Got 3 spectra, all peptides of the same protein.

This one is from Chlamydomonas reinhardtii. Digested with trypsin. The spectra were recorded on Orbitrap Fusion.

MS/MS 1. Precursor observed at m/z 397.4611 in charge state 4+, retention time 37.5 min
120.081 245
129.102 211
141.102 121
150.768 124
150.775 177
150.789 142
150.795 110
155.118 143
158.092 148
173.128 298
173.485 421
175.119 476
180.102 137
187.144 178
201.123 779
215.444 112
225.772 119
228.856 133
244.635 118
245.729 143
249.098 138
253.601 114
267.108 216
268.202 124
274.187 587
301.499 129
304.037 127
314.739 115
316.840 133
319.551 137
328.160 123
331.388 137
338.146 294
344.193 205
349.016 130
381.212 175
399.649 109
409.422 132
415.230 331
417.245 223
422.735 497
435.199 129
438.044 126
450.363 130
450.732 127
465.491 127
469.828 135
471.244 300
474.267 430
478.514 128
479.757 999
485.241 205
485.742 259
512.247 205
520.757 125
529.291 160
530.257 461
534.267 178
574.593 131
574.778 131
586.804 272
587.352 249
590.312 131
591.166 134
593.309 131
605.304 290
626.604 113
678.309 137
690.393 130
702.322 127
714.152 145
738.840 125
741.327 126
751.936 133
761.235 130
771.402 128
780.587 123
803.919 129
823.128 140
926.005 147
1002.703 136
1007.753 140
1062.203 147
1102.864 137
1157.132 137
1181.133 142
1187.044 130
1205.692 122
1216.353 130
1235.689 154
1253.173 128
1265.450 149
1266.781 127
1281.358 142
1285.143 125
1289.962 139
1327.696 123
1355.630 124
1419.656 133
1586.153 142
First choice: KTNADVNAVRDEVR
Estimated confidence: very high
Matched peaks: 479.76 -> y8++ | 274.19 -> y2+ | 422.74 -> y7++ | 175.12 -> y1+ | 530.26 -> b5+ | 415.23 -> b4+ | 471.24 -> y8-NH3++ | 586.80 -> y10++ | 344.19 -> b3+ | 512.25 -> b5-H2O+ | 529.29 -> y9++ | 158.09 -> y1-NH3+

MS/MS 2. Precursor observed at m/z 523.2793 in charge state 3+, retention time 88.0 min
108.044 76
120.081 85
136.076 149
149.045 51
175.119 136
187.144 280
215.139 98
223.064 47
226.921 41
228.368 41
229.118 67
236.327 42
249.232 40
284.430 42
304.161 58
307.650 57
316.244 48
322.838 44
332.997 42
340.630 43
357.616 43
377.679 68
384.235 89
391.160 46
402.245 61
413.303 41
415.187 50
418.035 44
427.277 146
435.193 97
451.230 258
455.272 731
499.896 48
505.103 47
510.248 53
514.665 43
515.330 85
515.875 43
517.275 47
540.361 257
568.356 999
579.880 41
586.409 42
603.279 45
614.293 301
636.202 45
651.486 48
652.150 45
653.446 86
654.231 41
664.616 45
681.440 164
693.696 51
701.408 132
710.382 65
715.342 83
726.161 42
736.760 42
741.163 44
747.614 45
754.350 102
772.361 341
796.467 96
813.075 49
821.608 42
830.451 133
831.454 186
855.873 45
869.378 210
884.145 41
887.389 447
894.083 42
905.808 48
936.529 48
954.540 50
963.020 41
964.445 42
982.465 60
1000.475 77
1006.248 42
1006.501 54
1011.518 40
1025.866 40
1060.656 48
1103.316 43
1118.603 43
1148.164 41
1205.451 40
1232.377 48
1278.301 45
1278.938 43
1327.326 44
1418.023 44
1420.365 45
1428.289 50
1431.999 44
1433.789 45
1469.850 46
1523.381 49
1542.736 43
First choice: RLNALIDGTYFER
Estimated confidence: very high
Matched peaks: 568.36 -> b5+ | 455.27 -> b4+ | 887.39 -> y7+ | 772.36 -> y6+ | 614.29 -> y4+ | 451.23 -> y3+ | 540.36 -> a5+ | 869.38 -> y7-H2O+ | 681.44 -> b6+ | 136.08 -> Imm-Y | 427.28 -> a4+ | 175.12 -> y1+ | 754.35 -> y6-H2O+ | 435.19 -> y7-H2O++ | 796.47 -> b7+ | 384.24 -> b3+ | 653.45 -> a6+ | 120.08 -> Imm-F | 715.34 -> y5+ | 1000.48 -> y8+ | 377.68 -> y6-H2O++ | 229.12 -> internal ID | 982.47 -> y8-H2O+ | 304.16 -> y2+ | 307.65 -> y4++ | 954.54 -> b9+ | 936.53 -> b9-H2O+ | 517.28 -> precursor-H2O+++

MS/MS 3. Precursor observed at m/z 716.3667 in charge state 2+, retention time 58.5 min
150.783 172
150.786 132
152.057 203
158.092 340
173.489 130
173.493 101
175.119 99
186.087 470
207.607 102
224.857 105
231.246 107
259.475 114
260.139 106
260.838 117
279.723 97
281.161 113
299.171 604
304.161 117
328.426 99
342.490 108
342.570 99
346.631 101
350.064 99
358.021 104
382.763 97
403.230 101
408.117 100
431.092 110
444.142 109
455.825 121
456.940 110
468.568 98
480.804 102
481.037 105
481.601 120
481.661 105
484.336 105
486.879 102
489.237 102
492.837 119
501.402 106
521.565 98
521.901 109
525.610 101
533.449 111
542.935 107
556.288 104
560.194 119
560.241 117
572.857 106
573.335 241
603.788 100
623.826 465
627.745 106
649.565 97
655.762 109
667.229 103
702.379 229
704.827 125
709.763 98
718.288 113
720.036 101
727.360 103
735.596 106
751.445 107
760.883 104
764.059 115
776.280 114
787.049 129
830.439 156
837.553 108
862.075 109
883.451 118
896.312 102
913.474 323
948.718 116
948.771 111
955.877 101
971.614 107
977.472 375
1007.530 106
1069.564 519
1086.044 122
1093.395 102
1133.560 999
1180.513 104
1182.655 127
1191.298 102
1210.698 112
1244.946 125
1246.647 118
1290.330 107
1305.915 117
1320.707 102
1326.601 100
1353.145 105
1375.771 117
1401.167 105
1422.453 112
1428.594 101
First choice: NAIGVM(+15.99)QEGLVER
Estimated confidence: very high
Matched peaks: 1133.56 -> y10+ | 299.17 -> b3+ | 1069.56 -> y10-CH4SO+ | 186.09 -> b2+ | 623.83 -> y11++ | 977.47 -> y8+ | 158.09 -> a2+ | 913.47 -> y8-CH4SO+ | 573.34 -> y5+ | 702.38 -> y6+ | 830.44 -> y7+ | 1182.66 -> y11-CH4SO+ | 1246.65 -> y11+ | 304.16 -> y2+ | 281.16 -> b3-H2O+ | 489.24 -> y8++ | 403.23 -> y3+ | 175.12 -> y1+

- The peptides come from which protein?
  AAA+ ATPase domain-containing protein (CHLRE_13g603225v5, A0A2K3D1A4).

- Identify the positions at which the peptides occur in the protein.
  KTNADVNAVRDEVR (70-83), NAIGVMQEGLVER (127-139), RLNALIDGTYFER (172-184).

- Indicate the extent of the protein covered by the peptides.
  10% (40 of 412 residues).